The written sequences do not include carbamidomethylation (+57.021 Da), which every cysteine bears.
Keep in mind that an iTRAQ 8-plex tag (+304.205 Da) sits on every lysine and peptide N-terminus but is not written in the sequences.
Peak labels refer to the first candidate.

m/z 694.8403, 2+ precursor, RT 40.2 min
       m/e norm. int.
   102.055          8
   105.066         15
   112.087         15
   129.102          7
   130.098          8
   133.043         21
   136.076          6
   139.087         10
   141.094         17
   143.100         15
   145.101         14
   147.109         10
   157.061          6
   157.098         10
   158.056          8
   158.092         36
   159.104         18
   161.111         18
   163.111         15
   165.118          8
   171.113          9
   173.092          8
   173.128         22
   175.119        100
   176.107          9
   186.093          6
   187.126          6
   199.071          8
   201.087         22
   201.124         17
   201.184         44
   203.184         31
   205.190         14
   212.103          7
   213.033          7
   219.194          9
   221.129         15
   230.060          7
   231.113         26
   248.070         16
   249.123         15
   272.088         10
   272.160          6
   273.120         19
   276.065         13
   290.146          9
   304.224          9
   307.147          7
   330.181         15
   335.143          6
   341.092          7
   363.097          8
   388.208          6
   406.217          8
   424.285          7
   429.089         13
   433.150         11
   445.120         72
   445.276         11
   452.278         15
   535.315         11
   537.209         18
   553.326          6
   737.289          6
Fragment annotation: [(102.055, "E immonium"), (112.087, "R-NH3 immonium"), (133.043, "C(cam) immonium"), (158.092, "y1-NH3"), (175.119, "y1"), (272.160, "internal TVA"), (273.120, "y2-NH3"), (290.146, "y2"), (363.097, "internal SCD"), (424.285, "a1"), (433.150, "y3-NH3"), (452.278, "b1"), (535.315, "b2-H2O"), (537.209, "y4"), (553.326, "b2"), (737.289, "y6")]
Top candidate: FTVAESCDR (confident, 99%)
Modifications: only the fixed ones
Chemical formula: C51[13C]7H93N16[15N]O20S
Calculated monoisotopic mass: 1387.6709 Da
Matched intensity: 31%
Neutral mass: 1387.666 Da
Order not fixed by the main ion series: A4-E5, S6-C7

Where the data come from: The sample derives from Rattus rattus. The sample: material: INS-1E insulinoma cells; strain: INS-1E. Enzyme used for proteolysis: trypsin. Measured on LTQ Orbitrap Velos (HCD).